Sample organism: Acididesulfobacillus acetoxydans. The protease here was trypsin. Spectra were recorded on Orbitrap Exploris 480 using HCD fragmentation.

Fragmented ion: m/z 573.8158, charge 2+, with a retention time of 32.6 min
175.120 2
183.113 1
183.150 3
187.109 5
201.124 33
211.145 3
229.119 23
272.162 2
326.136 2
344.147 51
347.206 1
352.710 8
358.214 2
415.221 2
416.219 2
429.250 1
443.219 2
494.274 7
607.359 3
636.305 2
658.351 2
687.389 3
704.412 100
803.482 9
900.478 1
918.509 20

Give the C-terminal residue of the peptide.
R (arginine).

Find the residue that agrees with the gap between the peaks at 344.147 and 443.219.
The spacing comes out at 99.072. That corresponds to valine (V), residue mass 99.068.

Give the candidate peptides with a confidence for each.
- DLDVPIFATR | very strong

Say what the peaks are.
{"175.12": "y1", "183.15": "int(PI-CO)", "201.12": "a2", "211.15": "int(PI)", "229.12": "b2", "326.14": "b3-H2O", "344.15": "b3", "347.21": "y3", "352.71": "y6²⁺", "358.21": "int(PIF)", "415.22": "a4", "429.25": "int(PIFA)", "443.22": "b4", "494.27": "y4", "607.36": "y5", "687.39": "y6-NH3", "704.41": "y6", "803.48": "y7", "918.51": "y8"}

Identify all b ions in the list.
b2, b3 and b4.

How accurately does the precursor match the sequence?
The expected m/z is 573.8113, making the error +7.8 ppm.